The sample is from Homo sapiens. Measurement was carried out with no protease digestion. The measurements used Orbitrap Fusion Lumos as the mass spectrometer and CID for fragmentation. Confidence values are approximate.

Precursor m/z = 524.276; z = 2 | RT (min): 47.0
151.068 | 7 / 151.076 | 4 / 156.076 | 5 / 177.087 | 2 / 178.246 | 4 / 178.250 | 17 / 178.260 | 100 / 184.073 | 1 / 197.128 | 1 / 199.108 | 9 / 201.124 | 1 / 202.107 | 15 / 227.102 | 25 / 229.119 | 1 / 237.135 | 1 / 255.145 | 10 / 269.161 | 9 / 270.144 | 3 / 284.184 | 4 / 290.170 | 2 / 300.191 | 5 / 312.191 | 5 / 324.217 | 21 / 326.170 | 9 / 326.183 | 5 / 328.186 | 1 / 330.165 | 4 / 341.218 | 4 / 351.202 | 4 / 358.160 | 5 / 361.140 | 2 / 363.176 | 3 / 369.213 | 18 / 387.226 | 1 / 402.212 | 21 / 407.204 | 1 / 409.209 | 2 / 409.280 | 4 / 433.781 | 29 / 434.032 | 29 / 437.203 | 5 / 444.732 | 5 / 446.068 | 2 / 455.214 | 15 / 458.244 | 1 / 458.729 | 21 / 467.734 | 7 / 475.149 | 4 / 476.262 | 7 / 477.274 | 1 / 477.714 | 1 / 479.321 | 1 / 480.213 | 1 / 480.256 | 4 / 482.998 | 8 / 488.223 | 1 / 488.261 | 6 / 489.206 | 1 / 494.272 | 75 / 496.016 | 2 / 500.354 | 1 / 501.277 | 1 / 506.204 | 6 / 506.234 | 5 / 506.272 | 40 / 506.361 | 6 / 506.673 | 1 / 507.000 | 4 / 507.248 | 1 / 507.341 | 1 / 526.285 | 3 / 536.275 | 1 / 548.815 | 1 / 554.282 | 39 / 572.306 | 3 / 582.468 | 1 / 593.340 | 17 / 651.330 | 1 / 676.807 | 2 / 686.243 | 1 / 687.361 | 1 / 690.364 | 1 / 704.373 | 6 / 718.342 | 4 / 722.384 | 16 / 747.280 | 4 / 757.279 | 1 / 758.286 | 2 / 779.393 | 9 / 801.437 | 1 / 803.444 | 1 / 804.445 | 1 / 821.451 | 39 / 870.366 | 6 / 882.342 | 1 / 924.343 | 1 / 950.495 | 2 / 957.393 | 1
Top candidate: PEVEVPQHL (99%)
Modifications: none
Molecular formula: C47H74N12O15
Theoretical neutral mass: 1046.5397 Da
Intensity explained: 40%
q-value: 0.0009
Peak assignments: y2 +HL (269.161) | y4 +PQ (494.272) | y5 +V (593.340) | y6 +E (722.384) | y7 +V (821.451) | y8 +E (950.495) | b2 +PE (227.102) | b3 +V (326.170) | b4 +E (455.214) | b5 +V (554.282) | b6 +P (651.330) | b7 +Q (779.393) | b8²⁺ +H (458.729) | y4-H2O (476.262) | y6-H2O (704.373) | y7-H2O (803.444) | b4-H2O (437.203) | b5-H2O (536.275) | a2 (199.108) | a5 (526.285) | internal-VEV (328.186) | internal-EVE (358.160) | internal-PQH (363.176)